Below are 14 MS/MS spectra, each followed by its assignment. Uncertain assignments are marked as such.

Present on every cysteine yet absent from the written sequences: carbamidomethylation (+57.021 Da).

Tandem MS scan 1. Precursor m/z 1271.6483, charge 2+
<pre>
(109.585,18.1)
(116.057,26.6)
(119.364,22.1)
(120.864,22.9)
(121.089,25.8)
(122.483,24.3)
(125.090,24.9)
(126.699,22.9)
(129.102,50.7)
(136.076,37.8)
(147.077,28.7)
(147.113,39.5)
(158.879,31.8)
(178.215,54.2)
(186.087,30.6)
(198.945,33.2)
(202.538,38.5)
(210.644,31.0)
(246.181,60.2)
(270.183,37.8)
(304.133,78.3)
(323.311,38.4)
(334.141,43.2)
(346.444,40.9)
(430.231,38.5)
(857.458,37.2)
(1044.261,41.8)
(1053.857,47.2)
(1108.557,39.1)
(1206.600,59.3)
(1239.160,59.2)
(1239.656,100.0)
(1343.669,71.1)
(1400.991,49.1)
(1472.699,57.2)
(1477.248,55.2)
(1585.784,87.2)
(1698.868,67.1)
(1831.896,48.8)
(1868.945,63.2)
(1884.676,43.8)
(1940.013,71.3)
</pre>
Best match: unidentified

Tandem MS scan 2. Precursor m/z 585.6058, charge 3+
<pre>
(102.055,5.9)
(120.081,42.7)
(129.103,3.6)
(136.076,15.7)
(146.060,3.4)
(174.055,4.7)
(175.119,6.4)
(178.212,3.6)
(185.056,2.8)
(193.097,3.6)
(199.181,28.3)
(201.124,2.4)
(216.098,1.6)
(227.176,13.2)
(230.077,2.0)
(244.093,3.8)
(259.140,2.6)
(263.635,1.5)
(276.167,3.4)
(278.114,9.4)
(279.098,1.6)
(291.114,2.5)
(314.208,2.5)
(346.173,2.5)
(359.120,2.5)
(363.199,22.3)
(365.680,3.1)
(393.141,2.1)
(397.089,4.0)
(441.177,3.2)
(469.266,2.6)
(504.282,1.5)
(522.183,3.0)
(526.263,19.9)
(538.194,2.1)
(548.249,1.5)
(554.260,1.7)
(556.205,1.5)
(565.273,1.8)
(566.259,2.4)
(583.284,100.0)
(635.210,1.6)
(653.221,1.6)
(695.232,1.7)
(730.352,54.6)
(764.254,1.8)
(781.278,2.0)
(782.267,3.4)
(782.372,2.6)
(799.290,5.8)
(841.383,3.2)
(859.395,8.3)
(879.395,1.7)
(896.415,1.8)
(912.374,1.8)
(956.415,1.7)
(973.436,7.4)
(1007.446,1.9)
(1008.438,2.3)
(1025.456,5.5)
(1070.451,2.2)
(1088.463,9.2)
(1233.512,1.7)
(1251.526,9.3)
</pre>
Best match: not identified

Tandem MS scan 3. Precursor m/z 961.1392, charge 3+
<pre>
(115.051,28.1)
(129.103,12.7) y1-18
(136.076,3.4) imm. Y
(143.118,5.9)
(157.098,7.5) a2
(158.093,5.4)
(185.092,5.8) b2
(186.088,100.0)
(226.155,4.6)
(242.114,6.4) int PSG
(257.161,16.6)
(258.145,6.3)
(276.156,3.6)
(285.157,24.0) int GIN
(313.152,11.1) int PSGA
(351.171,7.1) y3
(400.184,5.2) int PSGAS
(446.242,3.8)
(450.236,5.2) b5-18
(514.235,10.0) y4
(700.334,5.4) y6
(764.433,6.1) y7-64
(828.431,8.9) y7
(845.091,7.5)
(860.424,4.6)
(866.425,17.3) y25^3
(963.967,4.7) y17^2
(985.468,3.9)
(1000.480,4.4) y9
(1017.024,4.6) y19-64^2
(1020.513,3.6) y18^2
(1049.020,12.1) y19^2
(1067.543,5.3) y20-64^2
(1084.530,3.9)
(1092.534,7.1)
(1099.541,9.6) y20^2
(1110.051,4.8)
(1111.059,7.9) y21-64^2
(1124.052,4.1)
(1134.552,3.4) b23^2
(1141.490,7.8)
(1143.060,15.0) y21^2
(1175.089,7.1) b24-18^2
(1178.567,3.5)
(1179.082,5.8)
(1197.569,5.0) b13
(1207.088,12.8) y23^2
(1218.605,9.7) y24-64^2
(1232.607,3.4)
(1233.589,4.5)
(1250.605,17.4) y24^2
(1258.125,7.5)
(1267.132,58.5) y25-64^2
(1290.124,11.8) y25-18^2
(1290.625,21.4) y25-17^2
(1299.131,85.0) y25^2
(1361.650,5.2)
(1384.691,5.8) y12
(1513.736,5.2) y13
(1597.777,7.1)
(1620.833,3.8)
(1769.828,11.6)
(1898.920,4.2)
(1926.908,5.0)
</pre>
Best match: [+42.0106]-AAVPSGASTGINEAVELRDGDKSVYM[+15.9949]GK via the M+1 peak (secure)

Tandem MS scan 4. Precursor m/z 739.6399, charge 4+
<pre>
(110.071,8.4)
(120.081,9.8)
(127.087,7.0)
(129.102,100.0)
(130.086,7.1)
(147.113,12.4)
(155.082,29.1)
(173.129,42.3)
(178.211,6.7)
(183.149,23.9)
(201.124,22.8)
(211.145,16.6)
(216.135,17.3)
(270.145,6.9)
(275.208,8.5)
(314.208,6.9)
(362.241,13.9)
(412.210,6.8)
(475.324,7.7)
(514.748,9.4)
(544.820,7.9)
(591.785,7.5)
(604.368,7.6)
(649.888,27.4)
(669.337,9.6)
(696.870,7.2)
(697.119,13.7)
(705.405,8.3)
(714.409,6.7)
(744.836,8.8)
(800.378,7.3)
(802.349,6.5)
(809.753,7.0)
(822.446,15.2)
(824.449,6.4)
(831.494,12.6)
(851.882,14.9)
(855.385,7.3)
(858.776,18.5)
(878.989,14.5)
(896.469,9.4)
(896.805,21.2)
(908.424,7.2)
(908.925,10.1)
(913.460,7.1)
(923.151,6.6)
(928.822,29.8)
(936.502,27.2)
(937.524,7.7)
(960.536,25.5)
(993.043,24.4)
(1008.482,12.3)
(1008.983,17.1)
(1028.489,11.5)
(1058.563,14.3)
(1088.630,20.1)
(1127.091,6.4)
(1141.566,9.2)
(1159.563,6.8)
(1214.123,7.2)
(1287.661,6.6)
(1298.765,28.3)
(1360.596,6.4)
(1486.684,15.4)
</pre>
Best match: unknown

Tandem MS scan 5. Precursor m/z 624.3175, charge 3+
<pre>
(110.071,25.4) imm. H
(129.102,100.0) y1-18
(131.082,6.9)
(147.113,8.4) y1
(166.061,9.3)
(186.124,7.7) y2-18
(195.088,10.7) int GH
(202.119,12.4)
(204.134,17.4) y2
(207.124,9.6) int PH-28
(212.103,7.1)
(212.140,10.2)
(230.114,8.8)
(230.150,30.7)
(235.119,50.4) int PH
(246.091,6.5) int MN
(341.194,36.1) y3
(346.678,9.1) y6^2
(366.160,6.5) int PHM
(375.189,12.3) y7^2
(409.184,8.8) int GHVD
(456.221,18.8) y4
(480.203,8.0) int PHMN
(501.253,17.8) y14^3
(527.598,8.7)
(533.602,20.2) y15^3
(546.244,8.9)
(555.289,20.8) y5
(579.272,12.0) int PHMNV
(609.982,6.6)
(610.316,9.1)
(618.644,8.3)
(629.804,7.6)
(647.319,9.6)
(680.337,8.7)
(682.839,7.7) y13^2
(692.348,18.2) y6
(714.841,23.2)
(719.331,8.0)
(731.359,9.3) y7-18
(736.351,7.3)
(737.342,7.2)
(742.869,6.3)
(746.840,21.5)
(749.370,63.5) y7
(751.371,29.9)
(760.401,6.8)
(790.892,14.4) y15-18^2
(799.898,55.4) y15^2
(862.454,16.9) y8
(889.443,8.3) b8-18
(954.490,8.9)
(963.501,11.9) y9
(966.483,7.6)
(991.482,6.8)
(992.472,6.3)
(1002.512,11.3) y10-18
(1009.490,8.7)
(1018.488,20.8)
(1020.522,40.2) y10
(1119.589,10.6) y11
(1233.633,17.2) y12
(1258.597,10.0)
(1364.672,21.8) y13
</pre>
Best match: [+42.0106]-TKPHMNVGTIGHVDHGK via the M+1 peak (secure)

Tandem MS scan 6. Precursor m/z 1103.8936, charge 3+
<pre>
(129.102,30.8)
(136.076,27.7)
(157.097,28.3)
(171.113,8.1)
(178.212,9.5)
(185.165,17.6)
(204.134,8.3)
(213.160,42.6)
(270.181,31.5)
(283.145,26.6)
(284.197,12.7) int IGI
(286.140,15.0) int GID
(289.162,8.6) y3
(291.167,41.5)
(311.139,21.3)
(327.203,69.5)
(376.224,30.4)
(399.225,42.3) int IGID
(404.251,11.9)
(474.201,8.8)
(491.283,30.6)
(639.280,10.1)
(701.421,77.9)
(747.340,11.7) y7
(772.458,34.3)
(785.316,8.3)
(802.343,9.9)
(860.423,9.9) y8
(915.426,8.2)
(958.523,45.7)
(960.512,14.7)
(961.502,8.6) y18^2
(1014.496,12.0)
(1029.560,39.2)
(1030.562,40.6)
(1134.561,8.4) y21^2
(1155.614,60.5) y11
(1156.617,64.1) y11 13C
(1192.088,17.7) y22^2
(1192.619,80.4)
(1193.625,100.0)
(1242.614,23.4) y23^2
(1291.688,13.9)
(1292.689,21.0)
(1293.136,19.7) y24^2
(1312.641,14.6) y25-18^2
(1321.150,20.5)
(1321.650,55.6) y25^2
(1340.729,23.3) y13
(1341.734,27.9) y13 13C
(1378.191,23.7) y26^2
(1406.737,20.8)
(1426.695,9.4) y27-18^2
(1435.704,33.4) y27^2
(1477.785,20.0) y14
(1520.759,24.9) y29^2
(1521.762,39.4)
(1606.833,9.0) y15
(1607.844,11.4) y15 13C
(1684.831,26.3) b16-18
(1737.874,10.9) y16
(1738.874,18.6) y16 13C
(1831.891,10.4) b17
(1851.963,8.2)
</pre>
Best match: [+42.0106]-IIGIDLGTTN[+0.9840]SCVAIMEHGKPVVIQNSEGGR via the M+1 peak (secure)

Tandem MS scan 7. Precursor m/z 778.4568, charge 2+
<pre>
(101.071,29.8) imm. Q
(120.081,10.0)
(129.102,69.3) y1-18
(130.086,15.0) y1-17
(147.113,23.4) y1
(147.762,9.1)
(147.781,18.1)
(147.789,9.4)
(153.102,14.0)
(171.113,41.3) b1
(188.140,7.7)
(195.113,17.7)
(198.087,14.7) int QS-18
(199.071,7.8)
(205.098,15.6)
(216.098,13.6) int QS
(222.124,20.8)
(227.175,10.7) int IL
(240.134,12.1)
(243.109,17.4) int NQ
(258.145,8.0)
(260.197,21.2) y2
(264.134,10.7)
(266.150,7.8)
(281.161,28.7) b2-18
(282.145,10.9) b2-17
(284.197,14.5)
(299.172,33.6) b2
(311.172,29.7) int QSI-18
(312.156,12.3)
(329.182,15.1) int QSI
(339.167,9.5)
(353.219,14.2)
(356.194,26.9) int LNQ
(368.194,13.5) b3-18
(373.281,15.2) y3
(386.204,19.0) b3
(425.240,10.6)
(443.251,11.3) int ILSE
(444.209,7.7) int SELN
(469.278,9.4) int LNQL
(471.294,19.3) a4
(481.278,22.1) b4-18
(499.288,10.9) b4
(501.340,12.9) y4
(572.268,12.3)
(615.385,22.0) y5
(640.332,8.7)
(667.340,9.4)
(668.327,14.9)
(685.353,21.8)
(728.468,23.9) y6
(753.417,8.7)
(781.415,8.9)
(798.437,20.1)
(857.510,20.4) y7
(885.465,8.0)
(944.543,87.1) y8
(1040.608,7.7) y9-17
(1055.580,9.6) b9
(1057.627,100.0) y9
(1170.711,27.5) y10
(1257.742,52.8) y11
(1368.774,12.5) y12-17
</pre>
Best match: [+42.0106]-KQSILSELNQLLK (secure)

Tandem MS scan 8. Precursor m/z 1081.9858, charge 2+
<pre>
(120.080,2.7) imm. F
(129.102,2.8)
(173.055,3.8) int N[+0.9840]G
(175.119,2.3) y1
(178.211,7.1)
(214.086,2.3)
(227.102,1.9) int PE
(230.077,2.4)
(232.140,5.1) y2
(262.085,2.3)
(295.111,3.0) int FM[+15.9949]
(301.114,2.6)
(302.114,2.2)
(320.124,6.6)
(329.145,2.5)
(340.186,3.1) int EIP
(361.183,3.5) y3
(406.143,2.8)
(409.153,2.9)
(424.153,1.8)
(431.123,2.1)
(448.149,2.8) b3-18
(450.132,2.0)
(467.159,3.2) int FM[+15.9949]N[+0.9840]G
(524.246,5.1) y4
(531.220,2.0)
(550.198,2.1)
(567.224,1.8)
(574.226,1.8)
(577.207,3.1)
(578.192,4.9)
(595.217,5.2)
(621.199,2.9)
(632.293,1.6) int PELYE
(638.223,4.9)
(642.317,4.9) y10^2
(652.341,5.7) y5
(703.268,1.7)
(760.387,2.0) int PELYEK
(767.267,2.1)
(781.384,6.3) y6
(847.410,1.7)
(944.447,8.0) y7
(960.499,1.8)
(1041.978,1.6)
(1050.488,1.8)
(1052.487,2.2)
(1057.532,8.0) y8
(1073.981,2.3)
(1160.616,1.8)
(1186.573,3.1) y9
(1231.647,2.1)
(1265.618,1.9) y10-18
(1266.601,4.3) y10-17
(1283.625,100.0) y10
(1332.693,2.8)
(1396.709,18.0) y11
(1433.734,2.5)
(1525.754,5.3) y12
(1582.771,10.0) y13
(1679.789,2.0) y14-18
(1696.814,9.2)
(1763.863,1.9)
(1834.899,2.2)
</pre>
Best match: [+42.0106]-EFM[+15.9949]N[+0.9840]GEIPELYEKYEGR (probable)

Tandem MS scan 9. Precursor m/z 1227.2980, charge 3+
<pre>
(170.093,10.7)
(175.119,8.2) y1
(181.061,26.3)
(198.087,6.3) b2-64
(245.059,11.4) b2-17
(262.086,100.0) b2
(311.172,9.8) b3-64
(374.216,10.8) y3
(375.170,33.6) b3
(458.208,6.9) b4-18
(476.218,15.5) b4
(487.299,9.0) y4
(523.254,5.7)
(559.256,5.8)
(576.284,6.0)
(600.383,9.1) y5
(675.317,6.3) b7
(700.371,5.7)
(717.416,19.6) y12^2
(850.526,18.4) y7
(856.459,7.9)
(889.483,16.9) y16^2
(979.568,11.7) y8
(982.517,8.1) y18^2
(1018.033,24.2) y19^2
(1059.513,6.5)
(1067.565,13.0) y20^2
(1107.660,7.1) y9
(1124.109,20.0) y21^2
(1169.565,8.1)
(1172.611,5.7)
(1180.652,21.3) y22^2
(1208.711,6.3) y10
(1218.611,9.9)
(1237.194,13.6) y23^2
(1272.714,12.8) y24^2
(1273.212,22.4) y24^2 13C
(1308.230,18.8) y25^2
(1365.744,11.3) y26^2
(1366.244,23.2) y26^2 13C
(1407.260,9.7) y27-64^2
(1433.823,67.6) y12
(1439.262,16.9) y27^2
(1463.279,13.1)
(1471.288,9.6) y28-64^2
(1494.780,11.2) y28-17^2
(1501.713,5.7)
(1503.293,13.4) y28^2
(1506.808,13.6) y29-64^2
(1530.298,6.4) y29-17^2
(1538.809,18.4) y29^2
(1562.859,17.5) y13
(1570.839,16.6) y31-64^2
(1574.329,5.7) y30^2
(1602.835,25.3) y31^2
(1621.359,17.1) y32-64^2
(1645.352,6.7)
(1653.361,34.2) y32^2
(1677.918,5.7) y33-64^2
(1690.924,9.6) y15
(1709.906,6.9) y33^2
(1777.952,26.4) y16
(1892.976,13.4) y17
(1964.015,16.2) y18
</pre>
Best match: NM[+15.9949]ITGAAQM[+15.9949]DAAILLVAADSGAEPQTKEHLLLAQR (secure)

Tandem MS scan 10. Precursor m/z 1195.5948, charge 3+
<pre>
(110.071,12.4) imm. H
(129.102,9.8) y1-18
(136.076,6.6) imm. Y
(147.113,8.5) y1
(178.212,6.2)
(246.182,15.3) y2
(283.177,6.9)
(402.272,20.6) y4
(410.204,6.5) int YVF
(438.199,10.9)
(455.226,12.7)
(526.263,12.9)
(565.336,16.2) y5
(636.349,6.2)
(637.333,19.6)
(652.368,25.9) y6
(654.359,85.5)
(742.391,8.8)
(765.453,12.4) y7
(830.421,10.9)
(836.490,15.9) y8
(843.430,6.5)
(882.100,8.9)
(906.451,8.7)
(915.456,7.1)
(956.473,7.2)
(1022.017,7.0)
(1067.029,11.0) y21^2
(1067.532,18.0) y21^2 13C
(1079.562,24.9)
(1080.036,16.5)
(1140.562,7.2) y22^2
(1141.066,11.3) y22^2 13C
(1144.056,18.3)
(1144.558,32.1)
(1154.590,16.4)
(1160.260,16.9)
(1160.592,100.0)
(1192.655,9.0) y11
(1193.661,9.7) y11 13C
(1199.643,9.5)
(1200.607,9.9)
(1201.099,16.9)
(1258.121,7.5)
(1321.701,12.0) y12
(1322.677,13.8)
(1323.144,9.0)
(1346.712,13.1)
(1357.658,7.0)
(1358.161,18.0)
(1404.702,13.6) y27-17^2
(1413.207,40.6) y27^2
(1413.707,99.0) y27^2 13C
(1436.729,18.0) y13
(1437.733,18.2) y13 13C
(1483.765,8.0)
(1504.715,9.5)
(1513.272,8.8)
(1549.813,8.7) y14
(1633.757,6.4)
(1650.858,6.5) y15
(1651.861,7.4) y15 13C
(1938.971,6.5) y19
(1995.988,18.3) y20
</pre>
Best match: [+42.0106]-TGVNM[+15.9949]AKPVSYVFHGGSGSTIDEINEALSYGVVK (secure)

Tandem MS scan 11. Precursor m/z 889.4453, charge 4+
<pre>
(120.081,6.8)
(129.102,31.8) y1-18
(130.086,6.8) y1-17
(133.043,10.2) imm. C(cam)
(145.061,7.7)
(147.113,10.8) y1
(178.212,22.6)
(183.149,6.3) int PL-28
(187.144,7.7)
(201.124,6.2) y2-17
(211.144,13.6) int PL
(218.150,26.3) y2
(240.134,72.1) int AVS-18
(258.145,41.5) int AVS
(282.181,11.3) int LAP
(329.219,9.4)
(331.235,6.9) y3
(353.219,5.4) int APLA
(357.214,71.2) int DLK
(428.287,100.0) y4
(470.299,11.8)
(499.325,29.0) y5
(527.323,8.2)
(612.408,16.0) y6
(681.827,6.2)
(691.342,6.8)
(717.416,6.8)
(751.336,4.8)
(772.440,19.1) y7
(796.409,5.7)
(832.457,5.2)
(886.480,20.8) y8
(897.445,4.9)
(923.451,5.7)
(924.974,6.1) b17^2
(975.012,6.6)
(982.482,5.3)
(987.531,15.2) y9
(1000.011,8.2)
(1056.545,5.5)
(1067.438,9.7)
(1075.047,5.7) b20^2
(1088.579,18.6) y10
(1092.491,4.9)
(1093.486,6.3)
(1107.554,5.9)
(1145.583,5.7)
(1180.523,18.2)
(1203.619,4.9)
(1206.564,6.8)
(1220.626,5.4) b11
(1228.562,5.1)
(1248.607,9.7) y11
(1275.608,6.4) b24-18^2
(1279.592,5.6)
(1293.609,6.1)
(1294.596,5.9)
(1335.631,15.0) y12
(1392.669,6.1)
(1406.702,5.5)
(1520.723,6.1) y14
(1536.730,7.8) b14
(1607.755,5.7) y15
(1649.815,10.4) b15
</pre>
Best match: [+42.0106]-TIVLGVN[+0.9840]DHDINSDLKAVSNASCTTNCLAPLAK (probable); or [+42.0106]-TIVLGVNDHDIN[+0.9840]SDLKAVSNASCTTNCLAPLAK (outside chance)
The doubt is over which residue is modified.

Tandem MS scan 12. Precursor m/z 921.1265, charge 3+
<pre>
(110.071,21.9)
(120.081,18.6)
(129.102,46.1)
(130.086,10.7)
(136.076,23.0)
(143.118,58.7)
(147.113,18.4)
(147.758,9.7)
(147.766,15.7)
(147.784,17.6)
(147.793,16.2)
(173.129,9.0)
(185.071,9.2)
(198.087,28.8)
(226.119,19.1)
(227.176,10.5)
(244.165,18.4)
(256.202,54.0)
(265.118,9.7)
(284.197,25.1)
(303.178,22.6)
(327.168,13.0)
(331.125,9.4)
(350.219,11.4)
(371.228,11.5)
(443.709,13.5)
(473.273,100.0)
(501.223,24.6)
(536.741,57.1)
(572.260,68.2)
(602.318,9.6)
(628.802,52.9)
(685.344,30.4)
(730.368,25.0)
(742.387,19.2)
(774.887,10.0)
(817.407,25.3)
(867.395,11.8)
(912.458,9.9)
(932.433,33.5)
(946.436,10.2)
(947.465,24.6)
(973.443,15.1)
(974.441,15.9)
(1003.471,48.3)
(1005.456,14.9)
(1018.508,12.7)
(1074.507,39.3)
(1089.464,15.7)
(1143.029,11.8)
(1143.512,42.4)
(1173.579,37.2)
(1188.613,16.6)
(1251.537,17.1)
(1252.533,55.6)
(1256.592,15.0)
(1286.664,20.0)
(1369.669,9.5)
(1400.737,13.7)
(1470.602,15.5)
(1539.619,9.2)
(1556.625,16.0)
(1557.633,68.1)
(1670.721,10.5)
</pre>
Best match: unassigned

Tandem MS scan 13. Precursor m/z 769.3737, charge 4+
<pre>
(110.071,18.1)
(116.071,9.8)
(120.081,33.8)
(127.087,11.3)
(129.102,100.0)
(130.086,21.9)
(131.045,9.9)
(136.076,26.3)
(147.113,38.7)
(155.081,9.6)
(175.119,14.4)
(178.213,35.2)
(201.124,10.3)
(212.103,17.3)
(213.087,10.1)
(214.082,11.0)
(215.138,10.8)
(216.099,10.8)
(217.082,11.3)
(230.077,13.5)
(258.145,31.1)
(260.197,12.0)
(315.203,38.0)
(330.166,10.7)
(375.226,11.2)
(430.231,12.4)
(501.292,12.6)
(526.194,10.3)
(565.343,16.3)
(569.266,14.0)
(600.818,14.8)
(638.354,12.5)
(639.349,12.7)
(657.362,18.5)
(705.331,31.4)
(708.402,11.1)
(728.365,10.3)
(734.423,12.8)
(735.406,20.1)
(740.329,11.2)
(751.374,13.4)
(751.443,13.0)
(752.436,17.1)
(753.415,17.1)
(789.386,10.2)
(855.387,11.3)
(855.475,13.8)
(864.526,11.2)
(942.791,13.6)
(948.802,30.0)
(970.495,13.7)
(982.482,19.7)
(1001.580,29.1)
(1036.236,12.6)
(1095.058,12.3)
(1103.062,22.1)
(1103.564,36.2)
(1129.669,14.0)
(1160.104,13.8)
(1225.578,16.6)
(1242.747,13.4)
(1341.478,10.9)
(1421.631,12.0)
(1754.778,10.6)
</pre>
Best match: no confident match

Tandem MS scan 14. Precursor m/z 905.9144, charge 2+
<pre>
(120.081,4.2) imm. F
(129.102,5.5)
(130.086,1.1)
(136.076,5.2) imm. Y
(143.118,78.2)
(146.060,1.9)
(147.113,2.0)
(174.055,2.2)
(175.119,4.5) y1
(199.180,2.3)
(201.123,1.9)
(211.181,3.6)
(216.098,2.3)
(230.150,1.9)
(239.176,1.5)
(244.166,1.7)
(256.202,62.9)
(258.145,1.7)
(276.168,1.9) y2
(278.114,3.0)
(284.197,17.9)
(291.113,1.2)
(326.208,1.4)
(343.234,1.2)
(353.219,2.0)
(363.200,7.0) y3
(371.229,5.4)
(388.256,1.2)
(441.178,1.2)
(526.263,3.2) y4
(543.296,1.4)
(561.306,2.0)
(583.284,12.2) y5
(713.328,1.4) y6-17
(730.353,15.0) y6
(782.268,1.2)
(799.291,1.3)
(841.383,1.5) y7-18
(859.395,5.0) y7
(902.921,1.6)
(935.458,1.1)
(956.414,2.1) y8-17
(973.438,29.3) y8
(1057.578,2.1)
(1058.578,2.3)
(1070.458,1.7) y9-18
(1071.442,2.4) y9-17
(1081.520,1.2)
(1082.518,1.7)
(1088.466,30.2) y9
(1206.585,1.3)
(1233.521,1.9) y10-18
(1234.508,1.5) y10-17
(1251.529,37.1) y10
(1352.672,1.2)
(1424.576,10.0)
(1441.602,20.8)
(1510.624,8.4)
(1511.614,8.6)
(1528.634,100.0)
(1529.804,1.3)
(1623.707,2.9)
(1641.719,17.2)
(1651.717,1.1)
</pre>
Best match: [+42.0106]-ILSW[+15.9949]YDNEFGYSTR via the M+2 peak (secure)

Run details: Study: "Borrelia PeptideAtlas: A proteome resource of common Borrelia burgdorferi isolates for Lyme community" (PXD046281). The sample originates from Borreliella burgdorferi.